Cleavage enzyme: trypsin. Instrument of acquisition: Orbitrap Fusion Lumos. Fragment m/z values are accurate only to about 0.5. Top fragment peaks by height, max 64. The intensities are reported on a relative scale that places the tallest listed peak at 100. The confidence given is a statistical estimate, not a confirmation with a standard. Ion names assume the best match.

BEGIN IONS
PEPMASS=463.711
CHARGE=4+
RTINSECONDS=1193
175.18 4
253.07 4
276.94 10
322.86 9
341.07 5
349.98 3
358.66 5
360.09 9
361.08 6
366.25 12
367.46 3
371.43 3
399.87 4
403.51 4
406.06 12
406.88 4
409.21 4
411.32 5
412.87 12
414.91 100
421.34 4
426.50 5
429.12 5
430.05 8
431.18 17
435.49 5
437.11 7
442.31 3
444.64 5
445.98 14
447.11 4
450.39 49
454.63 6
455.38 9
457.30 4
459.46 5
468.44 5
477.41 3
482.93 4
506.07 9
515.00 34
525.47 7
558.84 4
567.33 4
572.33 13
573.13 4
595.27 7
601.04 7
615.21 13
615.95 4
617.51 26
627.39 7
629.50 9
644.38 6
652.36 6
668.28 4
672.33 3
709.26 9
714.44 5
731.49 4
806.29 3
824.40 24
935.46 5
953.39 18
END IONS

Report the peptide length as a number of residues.
18 amino acid residues.

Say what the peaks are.
175.18 is y1; 644.38 is y5; 322.86 is y5^2+; 731.49 is y6; 366.25 is y6^2+; 414.91 is y7^2+; 450.39 is y8^2+; 515.00 is y9^2+; 572.33 is y10^2+; 601.04 is y11^2+; 629.50 is y12^2+; 409.21 is b4; 595.27 is b6; 652.36 is b7; 709.26 is b8; 824.40 is b9; 412.87 is b9^2+; 953.39 is b10; 477.41 is b10^2+; 442.31 is y3-H2O; 627.39 is y5-NH3; 506.07 is y9-H2O^2+

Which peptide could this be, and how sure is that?
GVHDGEGGDEAPSPSRER - high, 99%